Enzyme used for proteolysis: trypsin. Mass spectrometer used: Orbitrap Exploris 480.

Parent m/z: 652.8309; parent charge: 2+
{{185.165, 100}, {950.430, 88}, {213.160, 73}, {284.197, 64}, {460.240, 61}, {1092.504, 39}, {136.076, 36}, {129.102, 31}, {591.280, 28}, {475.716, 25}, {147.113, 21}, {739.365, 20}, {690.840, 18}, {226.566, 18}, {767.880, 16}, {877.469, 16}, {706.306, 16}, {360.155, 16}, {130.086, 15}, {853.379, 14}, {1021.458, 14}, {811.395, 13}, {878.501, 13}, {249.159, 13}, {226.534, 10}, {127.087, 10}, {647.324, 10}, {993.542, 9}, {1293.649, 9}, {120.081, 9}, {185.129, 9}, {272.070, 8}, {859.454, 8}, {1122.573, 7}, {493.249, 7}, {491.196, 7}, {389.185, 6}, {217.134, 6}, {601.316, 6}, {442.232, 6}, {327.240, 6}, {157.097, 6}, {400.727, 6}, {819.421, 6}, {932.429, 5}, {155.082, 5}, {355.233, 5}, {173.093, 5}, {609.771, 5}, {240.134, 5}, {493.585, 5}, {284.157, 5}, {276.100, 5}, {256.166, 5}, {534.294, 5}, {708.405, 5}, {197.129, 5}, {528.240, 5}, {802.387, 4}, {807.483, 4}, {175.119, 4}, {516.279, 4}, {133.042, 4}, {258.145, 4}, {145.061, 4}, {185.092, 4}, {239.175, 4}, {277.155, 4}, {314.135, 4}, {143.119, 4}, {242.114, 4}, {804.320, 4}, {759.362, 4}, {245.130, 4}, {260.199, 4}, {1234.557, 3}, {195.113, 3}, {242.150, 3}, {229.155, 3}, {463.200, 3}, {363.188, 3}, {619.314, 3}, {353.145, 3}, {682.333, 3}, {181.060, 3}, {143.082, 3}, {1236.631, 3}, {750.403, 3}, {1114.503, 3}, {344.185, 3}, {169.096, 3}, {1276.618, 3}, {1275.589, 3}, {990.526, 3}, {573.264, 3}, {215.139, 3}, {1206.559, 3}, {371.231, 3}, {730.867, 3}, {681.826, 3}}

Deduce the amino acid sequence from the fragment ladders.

A precursor at m/z 652.8309 with charge 2+ means a neutral mass of 1303.647 Da.

y ladder, read from the C-terminal end, beginning with water plus a proton (19.018):
y1 147.113: +128.095 = K
y3 363.188: +216.075 = a gap that could be D + T, or E + S
y4 460.240: +97.052 = P
y5 591.280: +131.040 = M
y6 706.306: +115.026 = D
y7 853.379: +147.073 = F
y8 950.430: +97.051 = P
y9 1021.458: +71.028 = A
y10 1092.504: +71.046 = A
Gap between the last y ion and the whole peptide (MH+): 212.15 = a gap that could be L/I + V

Here is the b series, read from the N-terminus and starting from a proton (1.007):
b2 213.160: +212.153 = a gap that could be L/I + V
b3 284.197: +71.037 = A
b4 355.233: +71.036 = A

Partial sequence: [gap 212.153]AAPFDMP[gap 216.075]K.

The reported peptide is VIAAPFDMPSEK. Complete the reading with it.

212.153 = VI (calculated 212.152)
216.075 = SE (calculated 216.075)
The peptide's calculated mass is 1303.648 Da.

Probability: 99%
Explained peaks: F immonium 120.081; y1-H2O 129.102; y1-NH3 130.086; int AA 143.082; y1 147.113; int PS-CO 157.097; int AP 169.096; int PS 185.092; int IA 185.129; a2 185.165; b2 213.160; int PF-CO 217.134; int AAP 240.134; int PF 245.130; int IAA 256.166; y2-H2O 258.145; b3 284.197; int PSE 314.135; a4 327.240; b4 355.233; int PFD 360.155; y3 363.188; y4-H2O 442.232; y4 460.240; y8^2 475.716; int PFDM 491.196; y5-H2O 573.264; y5 591.280; y6 706.306; y7 853.379; y8 950.430; y9 1021.458; y10 1092.504